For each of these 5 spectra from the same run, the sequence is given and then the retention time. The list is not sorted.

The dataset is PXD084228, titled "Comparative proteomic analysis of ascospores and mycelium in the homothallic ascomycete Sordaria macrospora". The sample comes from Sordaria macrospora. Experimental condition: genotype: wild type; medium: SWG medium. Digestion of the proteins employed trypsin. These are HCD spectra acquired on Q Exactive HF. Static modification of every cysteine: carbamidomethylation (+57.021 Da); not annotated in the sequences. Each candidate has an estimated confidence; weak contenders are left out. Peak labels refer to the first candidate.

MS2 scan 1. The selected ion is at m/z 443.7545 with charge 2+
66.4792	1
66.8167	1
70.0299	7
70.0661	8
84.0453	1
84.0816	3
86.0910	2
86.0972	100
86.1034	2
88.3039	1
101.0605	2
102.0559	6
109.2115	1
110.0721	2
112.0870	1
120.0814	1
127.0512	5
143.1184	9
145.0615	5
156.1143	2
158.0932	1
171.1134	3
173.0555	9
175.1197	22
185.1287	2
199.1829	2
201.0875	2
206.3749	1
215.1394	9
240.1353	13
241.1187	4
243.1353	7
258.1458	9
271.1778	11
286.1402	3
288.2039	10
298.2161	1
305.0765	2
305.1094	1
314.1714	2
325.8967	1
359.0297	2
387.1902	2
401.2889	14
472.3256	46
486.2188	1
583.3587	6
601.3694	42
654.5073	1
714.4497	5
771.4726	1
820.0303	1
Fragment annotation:
175.1197: y1 +R
288.2039: y2 +I
401.2889: y3 +I
472.3256: y4 +A
601.3694: y5 +E
714.4497: y6 +L
771.4726: y7 +G
173.0555: b2 +N(+0.98)G
286.1402: b3 +L
486.2188: b5 +EA
158.0932: y1-NH3
271.1778: y2-NH3
583.3587: y5-H2O
145.0615: a2
258.1458: a3
143.1184: internal-GL-CO
171.1134: internal-GL
185.1287: internal-AI
201.0875: internal-EA
215.1394: internal-LE-CO
243.1353: internal-LE
314.1714: internal-LEA
84.0453: E-H2O immonium
86.0972: L/I immonium
102.0559: E immonium
112.0870: R-NH3 immonium
Candidates: {"N(+0.98)GLEAIIR": "firm, 99%"}
RT: 49.2 min

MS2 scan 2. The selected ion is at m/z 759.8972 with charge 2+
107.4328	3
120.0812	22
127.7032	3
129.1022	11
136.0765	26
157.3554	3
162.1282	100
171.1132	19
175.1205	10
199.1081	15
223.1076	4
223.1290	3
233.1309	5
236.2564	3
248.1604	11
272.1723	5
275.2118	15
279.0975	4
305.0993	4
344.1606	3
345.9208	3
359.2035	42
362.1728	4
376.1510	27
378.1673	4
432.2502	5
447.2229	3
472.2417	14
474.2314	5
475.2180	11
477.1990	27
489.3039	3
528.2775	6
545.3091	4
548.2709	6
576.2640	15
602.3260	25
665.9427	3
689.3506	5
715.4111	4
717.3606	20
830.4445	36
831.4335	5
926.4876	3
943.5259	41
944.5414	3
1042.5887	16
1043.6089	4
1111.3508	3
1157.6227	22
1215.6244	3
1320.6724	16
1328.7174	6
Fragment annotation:
175.1205: y1 +R
272.1723: y2 +P
359.2035: y3 +S
474.2314: y4 +D
602.3260: y5 +K
717.3606: y6 +D
830.4445: y7 +I
943.5259: y8 +I
1042.5887: y9 +V
1157.6227: y10 +D
1320.6724: y11 +Y
199.1081: b2 +TP
362.1728: b3 +Y
477.1990: b4 +D
576.2640: b5 +V
689.3506: b6 +I
926.4876: y8-NH3
344.1606: b3-H2O
171.1132: a2
548.2709: a5
279.0975: internal-YD
376.1510: internal-PYD
378.1673: internal-YDV
472.2417: internal-IDKD
475.2180: internal-PYDV
136.0765: Y immonium
Candidates: {"TPYDVIIDKDSPR": "firm, 99%"}
RT: 30.1 min

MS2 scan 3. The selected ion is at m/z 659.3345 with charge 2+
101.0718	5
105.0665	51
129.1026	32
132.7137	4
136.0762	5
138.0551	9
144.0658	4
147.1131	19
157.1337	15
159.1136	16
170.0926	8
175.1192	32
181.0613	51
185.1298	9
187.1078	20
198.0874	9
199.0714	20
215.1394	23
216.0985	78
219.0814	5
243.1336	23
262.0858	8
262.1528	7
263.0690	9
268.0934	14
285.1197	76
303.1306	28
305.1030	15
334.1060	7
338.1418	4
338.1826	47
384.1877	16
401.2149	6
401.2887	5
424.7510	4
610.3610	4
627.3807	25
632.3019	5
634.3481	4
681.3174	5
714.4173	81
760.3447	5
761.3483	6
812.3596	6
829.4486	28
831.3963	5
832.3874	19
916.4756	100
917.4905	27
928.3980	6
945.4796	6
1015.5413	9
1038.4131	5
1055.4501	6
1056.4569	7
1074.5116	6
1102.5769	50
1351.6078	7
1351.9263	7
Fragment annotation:
175.1192: y1 +R
401.2887: y3 +II
627.3807: y5 +PE
714.4173: y6 +S
829.4486: y7 +N(+0.98)
916.4756: y8 +S
1015.5413: y9 +V
1102.5769: y10 +S
216.0985: b2 +SQ
303.1306: b3 +S
610.3610: y5-NH3
198.0874: b2-H2O
199.0714: b2-NH3
285.1197: b3-H2O
384.1877: b4-H2O
159.1136: internal-SV-CO
187.1078: internal-SV
215.1394: internal-EI-CO
243.1336: internal-EI
101.0718: Q immonium
Candidates: {"SQSVSN(+0.98)SPEIIR": "firm, 99%"}
RT: 22.8 min

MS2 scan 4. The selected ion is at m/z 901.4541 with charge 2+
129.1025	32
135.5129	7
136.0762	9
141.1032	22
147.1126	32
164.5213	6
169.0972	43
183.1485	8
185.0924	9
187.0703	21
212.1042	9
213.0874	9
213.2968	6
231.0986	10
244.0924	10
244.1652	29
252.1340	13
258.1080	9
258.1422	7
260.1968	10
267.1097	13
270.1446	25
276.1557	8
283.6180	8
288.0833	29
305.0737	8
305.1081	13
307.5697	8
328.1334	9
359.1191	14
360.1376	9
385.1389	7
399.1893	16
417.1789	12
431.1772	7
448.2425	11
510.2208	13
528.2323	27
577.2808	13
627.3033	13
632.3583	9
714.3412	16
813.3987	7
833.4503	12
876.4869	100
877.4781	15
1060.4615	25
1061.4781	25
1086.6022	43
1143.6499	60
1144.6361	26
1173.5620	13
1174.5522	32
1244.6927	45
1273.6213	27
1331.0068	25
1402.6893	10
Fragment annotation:
147.1126: y1 +K
260.1968: y2 +L
632.3583: y6
876.4869: y8 +PF
1086.6022: y10 +PL
1143.6499: y11 +G
1244.6927: y12 +T
187.0703: b2 +AD
244.0924: b3 +G
359.1191: b4 +D
129.1025: y1-H2O
288.0833: internal-DGD
417.1789: internal-PFGN(+0.98)
Candidates: {"ADGDAQTGPLPFGN(+0.98)SLLK": "good, 90%"}
RT: 63.4 min

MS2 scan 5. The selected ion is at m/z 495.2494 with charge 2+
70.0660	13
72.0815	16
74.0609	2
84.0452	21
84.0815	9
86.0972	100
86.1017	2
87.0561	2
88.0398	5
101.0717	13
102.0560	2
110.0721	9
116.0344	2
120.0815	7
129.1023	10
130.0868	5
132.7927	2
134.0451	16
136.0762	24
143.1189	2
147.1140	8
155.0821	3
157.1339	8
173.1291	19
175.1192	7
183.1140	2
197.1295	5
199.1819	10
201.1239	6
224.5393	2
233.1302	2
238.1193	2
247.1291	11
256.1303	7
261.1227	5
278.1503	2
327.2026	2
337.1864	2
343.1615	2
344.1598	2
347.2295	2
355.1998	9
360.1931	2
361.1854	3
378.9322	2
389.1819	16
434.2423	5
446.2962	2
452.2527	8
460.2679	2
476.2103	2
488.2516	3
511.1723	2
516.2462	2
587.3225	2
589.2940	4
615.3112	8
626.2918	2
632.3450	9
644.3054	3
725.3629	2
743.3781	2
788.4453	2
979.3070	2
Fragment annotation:
134.0451: y1 +D
247.1291: y2 +L
197.1295: b2 +VP
355.1998: b4 +GT
452.2527: b5 +P
615.3112: b6 +Y
743.3781: b7 +Q
116.0344: y1-H2O
337.1864: b4-H2O
434.2423: b5-H2O
725.3629: b7-H2O
327.2026: a4
587.3225: a6
155.0821: internal-PG
233.1302: internal-PY-CO
238.1193: internal-PGT-H2O
256.1303: internal-PGT
261.1227: internal-PY
389.1819: internal-PYQ
516.2462: internal-PGTPY
644.3054: internal-PGTPYQ
70.0660: P immonium
72.0815: V immonium
74.0609: T immonium
84.0452: Q-NH3 immonium
86.0972: L/I immonium
88.0398: D immonium
101.0717: Q immonium
136.0762: Y immonium
Candidates: {"VPGTPYQLD": "firm, 99%"}
RT: 39.9 min